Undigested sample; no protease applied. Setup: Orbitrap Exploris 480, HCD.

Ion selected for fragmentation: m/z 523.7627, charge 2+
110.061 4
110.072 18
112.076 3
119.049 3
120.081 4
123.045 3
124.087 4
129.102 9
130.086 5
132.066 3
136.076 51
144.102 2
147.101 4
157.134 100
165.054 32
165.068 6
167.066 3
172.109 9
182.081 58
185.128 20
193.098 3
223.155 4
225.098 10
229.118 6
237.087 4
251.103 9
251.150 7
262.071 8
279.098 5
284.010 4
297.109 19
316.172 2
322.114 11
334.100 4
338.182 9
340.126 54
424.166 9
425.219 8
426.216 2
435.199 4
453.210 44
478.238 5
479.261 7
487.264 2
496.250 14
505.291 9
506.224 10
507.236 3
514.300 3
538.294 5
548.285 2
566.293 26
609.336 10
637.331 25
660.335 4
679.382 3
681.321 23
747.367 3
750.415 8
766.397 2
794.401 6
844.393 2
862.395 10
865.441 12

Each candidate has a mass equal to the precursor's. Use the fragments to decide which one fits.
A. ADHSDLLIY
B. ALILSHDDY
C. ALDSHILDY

Answer: C (ALDSHILDY). Matches (b and y ions) = 2 for A, 6 for B and 9 for C.

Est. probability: 99%
Annotated peaks:
- immonium H, 110.07
- immonium Y, 136.08
- a2, 157.13
- y1, 182.08
- b2, 185.13
- HI-CO internal, 223.16
- SH internal, 225.10
- LD internal, 229.12
- HI internal, 251.15
- y2-H2O, 279.10
- y2, 297.11
- DSH-H2O internal, 322.11
- SHI internal, 338.18
- DSH internal, 340.13
- LDSH internal, 453.21
- HILD internal, 479.26
- a6, 609.34
- b6, 637.33
- y5, 660.34
- y6, 747.37
- b7, 750.42
- y7, 862.40
- b8, 865.44